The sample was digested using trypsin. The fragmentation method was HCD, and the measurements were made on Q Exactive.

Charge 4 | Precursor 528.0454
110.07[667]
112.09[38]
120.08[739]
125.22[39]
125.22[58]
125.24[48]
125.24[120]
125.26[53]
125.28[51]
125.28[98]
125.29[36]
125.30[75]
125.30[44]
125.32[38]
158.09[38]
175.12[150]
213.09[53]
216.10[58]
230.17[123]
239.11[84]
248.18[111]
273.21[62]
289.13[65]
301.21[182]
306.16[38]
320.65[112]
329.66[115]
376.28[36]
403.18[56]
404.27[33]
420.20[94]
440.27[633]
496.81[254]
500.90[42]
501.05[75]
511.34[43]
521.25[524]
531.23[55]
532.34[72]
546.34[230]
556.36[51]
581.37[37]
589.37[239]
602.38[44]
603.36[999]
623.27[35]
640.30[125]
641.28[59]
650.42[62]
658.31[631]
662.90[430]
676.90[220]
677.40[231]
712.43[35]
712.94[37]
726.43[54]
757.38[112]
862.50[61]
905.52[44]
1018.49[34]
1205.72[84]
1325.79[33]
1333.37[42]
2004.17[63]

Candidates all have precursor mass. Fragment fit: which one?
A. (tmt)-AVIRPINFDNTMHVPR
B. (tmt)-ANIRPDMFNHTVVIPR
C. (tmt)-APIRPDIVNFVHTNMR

Option C: (tmt)-APIRPDIVNFVHTNMR.

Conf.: near certain, 99%
Interpreted peaks:
110.07,imm(H)
112.09,imm(R-NH3)
120.08,imm(F)
158.09,y1-NH3
175.12,y1
213.09,internal PD
216.10,internal TN
230.17,tag ion
239.11,internal HT
273.21,a1
289.13,y2-NH3
301.21,b1
306.16,y2
320.65,y5-H2O++
329.66,y5++
403.18,y3-NH3
420.20,y3
440.27,b6++
496.81,b7++
511.34,b3
521.25,y4
546.34,b8++
603.36,b9++
640.30,y5-H2O
641.28,y5-NH3
650.42,b4-NH3
658.31,y5
676.90,b10++
677.40,b10++ 13C
726.43,b11++
757.38,y6
862.50,b6-NH3
1018.49,y8
1205.72,b9